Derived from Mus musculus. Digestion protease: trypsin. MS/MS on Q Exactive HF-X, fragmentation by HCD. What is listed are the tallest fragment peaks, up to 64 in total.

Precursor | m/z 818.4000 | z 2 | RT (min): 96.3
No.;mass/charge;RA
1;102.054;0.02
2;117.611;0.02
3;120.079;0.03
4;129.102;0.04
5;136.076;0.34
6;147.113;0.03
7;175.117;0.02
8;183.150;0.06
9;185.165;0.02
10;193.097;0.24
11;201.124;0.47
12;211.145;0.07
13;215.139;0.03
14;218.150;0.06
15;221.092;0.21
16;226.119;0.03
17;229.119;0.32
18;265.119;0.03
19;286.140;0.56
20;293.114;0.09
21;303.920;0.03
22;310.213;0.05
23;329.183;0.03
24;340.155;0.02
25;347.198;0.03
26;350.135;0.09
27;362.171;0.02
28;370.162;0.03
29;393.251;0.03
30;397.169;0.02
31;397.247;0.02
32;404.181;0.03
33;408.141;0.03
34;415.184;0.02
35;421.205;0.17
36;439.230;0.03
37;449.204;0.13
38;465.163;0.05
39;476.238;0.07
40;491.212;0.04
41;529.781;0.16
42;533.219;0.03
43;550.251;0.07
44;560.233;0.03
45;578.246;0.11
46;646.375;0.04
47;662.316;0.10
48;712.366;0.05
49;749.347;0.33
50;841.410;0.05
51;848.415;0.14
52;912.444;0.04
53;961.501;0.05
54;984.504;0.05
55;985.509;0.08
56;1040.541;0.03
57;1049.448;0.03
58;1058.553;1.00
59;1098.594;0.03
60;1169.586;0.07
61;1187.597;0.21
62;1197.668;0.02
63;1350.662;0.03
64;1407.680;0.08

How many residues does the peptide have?
Length: 14 residues.

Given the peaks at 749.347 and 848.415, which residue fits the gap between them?
That is a gap of 99.068, so it matches valine (V) (residue mass 99.068).

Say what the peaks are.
{"immonium E": 102.054, "y1-18": 129.102, "immonium Y": 136.076, "y1": 147.113, "internal PL-28": 183.150, "internal GY-28": 193.097, "a2": 201.124, "internal PL": 211.145, "y2": 218.150, "internal GY": 221.092, "b2": 229.119, "internal YE-28": 265.119, "b3": 286.140, "internal YE": 293.114, "internal PLV": 310.213, "y3-18": 329.183, "internal GYE": 350.135, "internal PLVS": 397.247, "b4": 449.204, "y4": 476.238, "y9^2": 529.781, "a5": 550.251, "b5-18": 560.233, "b5": 578.246, "y5": 662.316, "internal PLVSWE": 712.366, "y6": 749.347, "y7": 848.415, "y8": 961.501, "y9-18": 1040.541, "y9": 1058.553, "y10-18": 1169.586, "y10": 1187.597, "y11": 1350.662, "y12": 1407.680}

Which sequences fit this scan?
DLGYEPLVSWEEAK, very high, 99%

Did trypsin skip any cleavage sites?
No missed sites.